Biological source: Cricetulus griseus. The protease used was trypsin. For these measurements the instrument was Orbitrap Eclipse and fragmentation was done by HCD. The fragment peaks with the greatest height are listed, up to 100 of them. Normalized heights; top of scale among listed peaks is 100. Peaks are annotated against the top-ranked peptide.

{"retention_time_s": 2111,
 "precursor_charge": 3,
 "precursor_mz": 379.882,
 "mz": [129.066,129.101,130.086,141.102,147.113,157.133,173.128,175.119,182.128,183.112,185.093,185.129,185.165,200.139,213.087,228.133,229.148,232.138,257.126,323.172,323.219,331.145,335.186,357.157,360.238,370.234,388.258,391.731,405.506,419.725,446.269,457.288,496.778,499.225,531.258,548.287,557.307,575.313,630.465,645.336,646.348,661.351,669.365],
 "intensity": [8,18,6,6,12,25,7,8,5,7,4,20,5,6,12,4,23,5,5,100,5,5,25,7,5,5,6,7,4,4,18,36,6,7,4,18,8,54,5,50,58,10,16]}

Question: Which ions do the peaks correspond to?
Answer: 175.119 y1+, 360.238 y3+, 457.288 y4+, 229.148 y4++, 669.365 y6+, 335.186 y6++, 391.731 y7++, 129.066 b2+, 257.126 b3+, 496.778 y9-NH3++

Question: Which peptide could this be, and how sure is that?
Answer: GAQVLPDPGKR
Conf.: 99%